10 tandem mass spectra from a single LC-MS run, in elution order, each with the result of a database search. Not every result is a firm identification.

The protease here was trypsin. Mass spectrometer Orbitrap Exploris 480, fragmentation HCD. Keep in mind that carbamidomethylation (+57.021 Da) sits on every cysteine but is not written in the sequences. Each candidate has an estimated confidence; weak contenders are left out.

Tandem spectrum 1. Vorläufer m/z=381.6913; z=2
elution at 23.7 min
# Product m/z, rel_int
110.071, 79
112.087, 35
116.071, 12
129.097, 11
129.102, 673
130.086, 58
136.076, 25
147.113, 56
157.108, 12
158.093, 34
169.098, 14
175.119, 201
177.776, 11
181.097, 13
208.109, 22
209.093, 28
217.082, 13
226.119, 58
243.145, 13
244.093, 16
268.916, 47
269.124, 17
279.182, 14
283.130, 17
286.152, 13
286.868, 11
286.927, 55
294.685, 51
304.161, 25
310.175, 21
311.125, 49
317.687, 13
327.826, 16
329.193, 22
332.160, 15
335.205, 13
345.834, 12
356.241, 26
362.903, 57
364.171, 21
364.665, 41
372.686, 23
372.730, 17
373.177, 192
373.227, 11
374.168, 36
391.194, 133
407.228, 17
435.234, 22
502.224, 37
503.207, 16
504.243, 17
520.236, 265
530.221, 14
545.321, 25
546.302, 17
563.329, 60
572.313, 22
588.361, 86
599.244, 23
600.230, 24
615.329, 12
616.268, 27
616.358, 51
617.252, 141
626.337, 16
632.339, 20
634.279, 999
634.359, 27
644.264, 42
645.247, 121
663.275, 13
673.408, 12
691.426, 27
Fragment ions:
- 147.113: y1 +K
- 520.236: y5
- 634.279: y6 +N
- 243.145: b2 +KN
- 616.268: b6
- 129.102: y1-18
- 130.086: y1-17
- 502.224: y5-18
- 503.207: y5-17
- 617.252: y6-17
- 226.119: b2-17
- 599.244: b6-17
- 329.193: a3
- 372.686: precursor-18^2+
- 373.177: precursor-17^2+
Proposed peptides:
  KNNDGSK | 25%
Measured neutral mass: 761.368 Da

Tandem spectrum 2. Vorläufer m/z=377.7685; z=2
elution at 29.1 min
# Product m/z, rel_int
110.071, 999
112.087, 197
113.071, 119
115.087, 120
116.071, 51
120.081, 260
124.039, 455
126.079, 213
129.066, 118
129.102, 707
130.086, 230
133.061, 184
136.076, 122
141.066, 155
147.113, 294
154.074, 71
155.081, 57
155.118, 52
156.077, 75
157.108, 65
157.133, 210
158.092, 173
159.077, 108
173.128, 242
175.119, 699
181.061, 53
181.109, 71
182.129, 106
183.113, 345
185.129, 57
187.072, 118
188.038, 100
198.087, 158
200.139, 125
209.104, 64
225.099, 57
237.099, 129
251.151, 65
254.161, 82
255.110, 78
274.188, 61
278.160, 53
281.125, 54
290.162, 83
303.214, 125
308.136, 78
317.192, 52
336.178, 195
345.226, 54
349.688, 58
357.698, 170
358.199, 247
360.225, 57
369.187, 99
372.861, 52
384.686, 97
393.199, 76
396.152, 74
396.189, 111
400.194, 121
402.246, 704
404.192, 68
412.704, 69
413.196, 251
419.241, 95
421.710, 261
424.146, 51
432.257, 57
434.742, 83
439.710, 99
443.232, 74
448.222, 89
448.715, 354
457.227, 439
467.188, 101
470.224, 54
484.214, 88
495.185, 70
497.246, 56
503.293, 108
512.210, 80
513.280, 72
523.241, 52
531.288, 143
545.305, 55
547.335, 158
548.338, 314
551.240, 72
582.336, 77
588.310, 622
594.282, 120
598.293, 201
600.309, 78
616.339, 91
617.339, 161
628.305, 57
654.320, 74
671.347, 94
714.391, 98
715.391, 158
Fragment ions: no ion series assigned
Proposed peptides: not identified
Measured neutral mass: 753.522 Da

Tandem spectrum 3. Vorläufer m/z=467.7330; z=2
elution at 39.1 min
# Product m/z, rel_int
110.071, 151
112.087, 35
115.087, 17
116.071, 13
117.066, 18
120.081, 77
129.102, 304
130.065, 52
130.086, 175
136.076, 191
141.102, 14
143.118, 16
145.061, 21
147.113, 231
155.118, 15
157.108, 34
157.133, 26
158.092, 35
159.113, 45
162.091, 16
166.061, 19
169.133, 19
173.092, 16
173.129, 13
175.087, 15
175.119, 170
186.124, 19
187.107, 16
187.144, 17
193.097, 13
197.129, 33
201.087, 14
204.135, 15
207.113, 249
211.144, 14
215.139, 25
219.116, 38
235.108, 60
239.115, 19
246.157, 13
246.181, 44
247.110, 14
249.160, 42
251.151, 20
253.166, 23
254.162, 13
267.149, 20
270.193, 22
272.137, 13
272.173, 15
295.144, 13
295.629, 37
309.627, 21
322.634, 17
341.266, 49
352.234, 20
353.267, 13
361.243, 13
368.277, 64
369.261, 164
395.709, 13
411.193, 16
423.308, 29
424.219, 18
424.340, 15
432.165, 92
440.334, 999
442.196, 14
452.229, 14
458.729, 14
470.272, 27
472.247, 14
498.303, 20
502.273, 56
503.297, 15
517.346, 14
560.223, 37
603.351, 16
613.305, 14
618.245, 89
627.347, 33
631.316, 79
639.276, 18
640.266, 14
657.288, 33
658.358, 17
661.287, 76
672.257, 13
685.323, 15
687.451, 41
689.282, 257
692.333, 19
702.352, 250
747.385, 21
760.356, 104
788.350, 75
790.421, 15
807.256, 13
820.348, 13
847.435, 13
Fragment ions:
- 147.113: y1 +K
- 246.181: y2 +V
- 503.297: y4 +WA
- 432.165: b3 +RCD
- 618.245: b4 +W
- 309.627: b4^2+
- 689.282: b5 +A
- 788.350: b6 +V
- 129.102: y1-18
- 130.086: y1-17
- 672.257: b5-17
- 661.287: a5
- 760.356: a6
- 458.729: precursor-18^2+
- 112.087: imm(R-17)
Proposed peptides:
  RCDWAVK | 50%
Measured neutral mass: 933.451 Da

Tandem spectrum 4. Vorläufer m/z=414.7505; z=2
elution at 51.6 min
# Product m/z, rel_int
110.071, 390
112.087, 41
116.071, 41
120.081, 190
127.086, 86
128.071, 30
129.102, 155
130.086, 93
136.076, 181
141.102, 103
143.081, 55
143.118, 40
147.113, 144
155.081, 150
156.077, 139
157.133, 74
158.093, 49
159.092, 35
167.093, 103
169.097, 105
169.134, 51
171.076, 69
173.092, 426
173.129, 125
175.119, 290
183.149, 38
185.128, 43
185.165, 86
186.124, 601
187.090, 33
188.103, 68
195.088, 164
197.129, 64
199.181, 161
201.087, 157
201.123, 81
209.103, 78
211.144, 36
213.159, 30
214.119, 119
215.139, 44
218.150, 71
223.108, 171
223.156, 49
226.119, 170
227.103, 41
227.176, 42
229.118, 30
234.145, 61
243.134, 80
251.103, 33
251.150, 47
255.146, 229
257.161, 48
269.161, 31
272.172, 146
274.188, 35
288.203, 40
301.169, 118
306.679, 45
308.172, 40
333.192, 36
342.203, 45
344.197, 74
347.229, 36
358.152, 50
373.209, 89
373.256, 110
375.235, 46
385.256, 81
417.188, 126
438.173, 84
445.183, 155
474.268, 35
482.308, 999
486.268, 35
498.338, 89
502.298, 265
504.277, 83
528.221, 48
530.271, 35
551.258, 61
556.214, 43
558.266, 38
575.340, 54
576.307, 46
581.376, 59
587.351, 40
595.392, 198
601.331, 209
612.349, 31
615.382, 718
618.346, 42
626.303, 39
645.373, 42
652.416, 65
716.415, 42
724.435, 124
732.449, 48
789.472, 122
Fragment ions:
- 175.119: y1 +R
- 274.188: y2 +V
- 373.256: y3 +V
- 502.298: y4 +E
- 615.382: y5 +L
- 214.119: b2 +NV
- 158.093: y1-17
- 257.161: y2-17
- 186.124: a2
- 342.203: VLE internal
- 112.087: imm(R-17)
Proposed peptides:
  NVLEVVR | 85%
Mass error: -0.1 ppm; Measured neutral mass: 827.486 Da
Likely also present: AESYGHIPLPR [z=3] - b2 201.087, y2 272.172, y3 385.256, y4 482.308, y5 595.392, y6 732.449, y7 789.472

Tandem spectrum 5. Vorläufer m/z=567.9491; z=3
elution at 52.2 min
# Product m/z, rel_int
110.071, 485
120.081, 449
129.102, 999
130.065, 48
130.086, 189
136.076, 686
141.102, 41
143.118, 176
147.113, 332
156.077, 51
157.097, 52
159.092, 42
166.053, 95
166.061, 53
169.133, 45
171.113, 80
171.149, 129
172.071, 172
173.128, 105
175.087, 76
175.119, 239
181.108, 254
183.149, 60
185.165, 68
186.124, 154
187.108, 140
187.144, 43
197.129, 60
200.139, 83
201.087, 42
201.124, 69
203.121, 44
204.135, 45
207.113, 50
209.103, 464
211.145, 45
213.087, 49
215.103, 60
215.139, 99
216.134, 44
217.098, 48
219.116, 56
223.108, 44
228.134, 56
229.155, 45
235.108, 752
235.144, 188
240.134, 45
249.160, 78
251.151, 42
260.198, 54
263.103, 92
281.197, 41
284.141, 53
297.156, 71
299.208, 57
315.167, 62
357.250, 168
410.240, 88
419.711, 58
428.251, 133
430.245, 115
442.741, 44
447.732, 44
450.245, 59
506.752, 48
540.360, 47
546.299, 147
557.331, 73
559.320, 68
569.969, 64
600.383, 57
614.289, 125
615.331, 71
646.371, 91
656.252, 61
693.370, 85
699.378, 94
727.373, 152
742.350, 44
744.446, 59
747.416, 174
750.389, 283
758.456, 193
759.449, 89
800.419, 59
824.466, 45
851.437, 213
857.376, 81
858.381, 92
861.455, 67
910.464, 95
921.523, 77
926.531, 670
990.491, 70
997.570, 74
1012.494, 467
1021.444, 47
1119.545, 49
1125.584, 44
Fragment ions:
- 147.113: y1 +K
- 260.198: y2 +I
- 357.250: y3 +P
- 557.331: y5 +AE
- 800.419: y7 +NE
- 1012.494: y9 +PD
- 506.752: y9^2+
- 1125.584: y10 +I
- 263.103: b2 +DF
- 129.102: y1-18
- 130.086: y1-17
- 235.108: a2
- 297.156: EGK-18 internal
- 299.208: GKI internal
- 315.167: EGK internal
- 428.251: EGKI internal
- 656.252: PDNEAE internal
- 120.081: imm(F)
Proposed peptides:
  DFEGKIPDNEAEPIK | 95%
Mass error: -0.2 ppm; Measured neutral mass: 1700.825 Da

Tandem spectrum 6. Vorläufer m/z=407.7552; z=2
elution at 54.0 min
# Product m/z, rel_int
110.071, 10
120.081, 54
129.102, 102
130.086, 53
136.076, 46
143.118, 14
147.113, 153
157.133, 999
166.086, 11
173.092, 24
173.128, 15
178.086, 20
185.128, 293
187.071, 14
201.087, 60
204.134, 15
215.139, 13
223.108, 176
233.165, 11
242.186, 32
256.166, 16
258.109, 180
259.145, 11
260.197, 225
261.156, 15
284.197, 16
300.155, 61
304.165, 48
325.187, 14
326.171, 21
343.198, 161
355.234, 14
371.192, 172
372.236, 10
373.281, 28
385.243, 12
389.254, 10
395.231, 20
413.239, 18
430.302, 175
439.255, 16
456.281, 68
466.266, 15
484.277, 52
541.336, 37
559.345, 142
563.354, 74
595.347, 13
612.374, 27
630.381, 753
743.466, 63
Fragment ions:
- 147.113: y1 +K
- 260.197: y2 +L
- 373.281: y3 +L
- 430.302: y4 +G
- 559.345: y5 +E
- 630.381: y6 +A
- 743.466: y7 +L
- 372.236: y7^2+
- 185.128: b2 +AL
- 256.166: b3 +A
- 129.102: y1-18
- 130.086: y1-17
- 242.186: y2-18
- 541.336: y5-18
- 612.374: y6-18
- 157.133: a2
- 173.092: AE-28 internal
- 187.071: EG internal
- 201.087: AE internal
- 258.109: AEG internal
- 284.197: GLL internal
- 300.155: EGL internal
- 371.192: LAEG internal
- 413.239: EGLL internal
Proposed peptides:
  ALAEGLLK | 99%
Mass error: -0.2 ppm; Measured neutral mass: 813.496 Da

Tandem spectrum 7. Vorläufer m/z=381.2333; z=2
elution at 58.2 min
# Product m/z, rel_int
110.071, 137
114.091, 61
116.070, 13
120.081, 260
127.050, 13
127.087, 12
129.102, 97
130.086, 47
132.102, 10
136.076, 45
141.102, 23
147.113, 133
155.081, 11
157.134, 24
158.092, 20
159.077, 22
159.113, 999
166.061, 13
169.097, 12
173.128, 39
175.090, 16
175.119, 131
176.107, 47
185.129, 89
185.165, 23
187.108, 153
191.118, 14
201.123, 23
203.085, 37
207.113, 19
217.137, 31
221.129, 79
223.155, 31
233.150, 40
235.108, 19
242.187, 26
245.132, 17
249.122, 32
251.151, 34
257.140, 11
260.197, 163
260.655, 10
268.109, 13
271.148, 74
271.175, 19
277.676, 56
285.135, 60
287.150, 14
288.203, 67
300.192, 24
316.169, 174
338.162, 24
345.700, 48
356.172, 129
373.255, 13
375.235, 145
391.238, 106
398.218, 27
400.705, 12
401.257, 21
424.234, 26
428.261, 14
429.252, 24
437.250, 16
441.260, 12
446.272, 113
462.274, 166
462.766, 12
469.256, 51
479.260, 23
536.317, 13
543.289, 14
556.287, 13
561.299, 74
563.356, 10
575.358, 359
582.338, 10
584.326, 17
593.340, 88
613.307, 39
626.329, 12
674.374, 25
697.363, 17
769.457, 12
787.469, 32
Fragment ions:
- 147.113: y1 +K
- 260.197: y2 +L
- 391.238: y3 +M
- 462.274: y4 +A
- 575.358: y5 +L
- 187.108: b2 +SV
- 300.192: b3 +L
- 129.102: y1-18
- 130.086: y1-17
- 242.187: y2-18
- 169.097: b2-18
- 159.113: a2
- 157.134: LA-28 internal
- 175.090: AM-28 internal
- 185.129: LA internal
- 203.085: AM internal
- 217.137: ML-28 internal
- 245.132: ML internal
- 316.169: LAM internal
- 429.252: LAML internal
Proposed peptides:
  SVLAMLK | 75%
Measured neutral mass: 760.452 Da

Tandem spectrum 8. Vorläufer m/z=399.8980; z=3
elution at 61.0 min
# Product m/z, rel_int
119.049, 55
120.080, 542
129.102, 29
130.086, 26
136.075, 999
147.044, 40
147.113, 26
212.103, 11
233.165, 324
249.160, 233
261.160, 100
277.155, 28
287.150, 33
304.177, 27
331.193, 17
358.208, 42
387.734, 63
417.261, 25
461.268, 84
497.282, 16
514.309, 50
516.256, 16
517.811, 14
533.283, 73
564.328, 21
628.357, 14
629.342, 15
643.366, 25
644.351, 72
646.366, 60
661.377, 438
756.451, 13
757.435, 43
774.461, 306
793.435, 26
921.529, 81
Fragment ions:
- 147.113: y1 +K
- 646.366: y5
- 774.461: y6 +K
- 387.734: y6^2+
- 921.529: y7 +F
- 461.268: y7^2+
- 277.155: b2 +LY
- 129.102: y1-18
- 130.086: y1-17
- 629.342: y5-17
- 757.435: y6-17
- 249.160: a2
- 120.080: imm(F)
- 136.075: imm(Y)
Proposed peptides:
  LYFKRVPM[Oxidation]K | 65%
Measured neutral mass: 1196.672 Da

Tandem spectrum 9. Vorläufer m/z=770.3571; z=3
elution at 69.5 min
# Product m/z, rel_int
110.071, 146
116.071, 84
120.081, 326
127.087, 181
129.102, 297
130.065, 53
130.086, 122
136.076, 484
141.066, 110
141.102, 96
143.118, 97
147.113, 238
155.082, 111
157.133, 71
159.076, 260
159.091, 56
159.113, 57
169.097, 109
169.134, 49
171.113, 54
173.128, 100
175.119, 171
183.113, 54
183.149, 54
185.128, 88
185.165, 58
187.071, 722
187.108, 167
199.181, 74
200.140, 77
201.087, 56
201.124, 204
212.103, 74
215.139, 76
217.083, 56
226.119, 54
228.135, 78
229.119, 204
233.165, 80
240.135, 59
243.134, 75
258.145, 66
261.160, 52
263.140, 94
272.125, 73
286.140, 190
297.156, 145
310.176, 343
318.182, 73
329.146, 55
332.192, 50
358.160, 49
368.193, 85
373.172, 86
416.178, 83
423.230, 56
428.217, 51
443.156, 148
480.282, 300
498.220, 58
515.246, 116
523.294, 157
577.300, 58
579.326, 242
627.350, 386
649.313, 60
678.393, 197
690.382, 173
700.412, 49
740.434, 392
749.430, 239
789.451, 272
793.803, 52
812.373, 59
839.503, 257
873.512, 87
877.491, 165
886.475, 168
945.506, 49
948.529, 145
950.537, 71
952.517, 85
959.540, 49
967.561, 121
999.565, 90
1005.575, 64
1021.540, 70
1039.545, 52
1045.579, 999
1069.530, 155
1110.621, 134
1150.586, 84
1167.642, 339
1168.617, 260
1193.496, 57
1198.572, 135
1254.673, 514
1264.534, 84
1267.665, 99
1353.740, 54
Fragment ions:
- 147.113: y1 +K
- 332.192: y4 +GGA
- 649.313: y6 +WM
- 812.373: y7 +Y
- 1193.496: y10 +DEH
- 1264.534: y11 +A
- 155.082: b2 +GP
- 212.103: b3 +G
- 129.102: y1-18
- 130.086: y1-17
- 200.140: y2-18
- 201.124: y2-17
- 258.145: y3-17
- 127.087: a2
- 110.071: imm(H)
- 136.076: imm(Y)
- 159.091: imm(W)
Proposed peptides:
  GPGTDLEVYLADEHYWMGGAK | 90%
Mass error: +1.1 ppm; Measured neutral mass: 2308.049 Da

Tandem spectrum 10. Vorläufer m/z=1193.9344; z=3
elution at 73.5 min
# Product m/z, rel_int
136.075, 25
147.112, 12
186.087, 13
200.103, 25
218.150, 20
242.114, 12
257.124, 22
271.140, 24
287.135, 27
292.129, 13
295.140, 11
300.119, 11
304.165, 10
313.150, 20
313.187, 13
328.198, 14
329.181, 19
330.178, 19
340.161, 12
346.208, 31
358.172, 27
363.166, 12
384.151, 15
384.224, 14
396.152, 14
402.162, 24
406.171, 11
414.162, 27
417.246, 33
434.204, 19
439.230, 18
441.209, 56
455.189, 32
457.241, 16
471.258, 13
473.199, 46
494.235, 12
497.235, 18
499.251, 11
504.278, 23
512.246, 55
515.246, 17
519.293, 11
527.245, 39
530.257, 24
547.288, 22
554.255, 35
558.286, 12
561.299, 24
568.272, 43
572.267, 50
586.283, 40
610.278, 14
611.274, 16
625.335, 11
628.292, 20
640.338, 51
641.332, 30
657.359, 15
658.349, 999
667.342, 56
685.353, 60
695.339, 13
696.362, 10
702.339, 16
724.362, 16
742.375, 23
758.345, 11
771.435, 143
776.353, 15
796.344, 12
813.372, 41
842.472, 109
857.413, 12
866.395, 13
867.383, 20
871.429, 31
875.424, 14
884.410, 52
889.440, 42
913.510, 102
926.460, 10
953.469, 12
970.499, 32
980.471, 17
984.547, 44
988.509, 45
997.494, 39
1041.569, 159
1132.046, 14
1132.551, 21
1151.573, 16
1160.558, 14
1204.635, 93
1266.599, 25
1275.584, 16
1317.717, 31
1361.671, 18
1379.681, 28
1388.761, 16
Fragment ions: no ion series assigned
Proposed peptides: unidentified
Measured neutral mass: 3578.781 Da